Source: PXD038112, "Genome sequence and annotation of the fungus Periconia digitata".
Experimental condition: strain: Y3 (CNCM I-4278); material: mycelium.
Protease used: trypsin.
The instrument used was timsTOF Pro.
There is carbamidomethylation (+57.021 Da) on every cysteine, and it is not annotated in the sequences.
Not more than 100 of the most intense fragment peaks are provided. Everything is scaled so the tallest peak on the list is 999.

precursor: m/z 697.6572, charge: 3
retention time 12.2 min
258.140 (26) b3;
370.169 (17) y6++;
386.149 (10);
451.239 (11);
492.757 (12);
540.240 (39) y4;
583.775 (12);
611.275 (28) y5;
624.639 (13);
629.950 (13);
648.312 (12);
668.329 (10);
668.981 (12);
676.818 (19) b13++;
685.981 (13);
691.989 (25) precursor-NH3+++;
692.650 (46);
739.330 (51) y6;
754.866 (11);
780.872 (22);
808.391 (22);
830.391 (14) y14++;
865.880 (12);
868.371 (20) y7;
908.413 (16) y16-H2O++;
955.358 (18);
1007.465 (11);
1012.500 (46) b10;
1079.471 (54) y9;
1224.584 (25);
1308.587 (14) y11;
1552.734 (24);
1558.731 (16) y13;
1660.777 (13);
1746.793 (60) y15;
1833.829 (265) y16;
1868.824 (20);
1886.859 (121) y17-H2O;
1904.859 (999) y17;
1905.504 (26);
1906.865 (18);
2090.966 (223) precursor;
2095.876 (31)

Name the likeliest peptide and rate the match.
1) SVASSTIHTQPNEQAYSDR [very strong, 99%]